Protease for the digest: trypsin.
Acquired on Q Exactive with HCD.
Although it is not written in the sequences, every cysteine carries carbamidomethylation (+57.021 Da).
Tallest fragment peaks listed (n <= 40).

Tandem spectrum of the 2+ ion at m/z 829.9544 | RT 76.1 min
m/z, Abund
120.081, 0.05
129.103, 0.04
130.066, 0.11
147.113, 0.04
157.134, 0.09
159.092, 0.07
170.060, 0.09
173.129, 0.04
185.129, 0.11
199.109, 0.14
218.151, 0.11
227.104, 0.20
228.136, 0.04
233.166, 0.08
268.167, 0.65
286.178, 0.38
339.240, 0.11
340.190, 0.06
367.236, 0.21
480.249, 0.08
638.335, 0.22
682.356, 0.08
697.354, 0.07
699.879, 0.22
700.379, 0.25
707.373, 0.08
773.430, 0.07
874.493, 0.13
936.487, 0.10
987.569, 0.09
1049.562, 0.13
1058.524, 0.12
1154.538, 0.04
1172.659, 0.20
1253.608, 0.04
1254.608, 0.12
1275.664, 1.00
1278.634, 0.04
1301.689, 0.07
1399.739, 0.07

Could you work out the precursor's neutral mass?
The calculation (m/z − 1.00728) × 2 returns 1657.894 Da.

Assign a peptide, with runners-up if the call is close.
LFPEGGAITVEDLVAK
Reliability: confident, 99%

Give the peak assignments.
F immonium at 120.08, y1-H2O at 129.10, y1 at 147.11, y2 at 218.15, a2 at 233.17, y14++ at 699.88, y14++ isotope at 700.38, y7 at 773.43, y8 at 874.49, y9 at 987.57, y12 at 1172.66, y13 at 1301.69

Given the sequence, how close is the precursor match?
m/z (calc) = 829.9536; error = +0.9 ppm.

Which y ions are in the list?
y1, y2, y7, y8, y9, y12, y13 and y14.

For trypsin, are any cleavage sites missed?
No, none.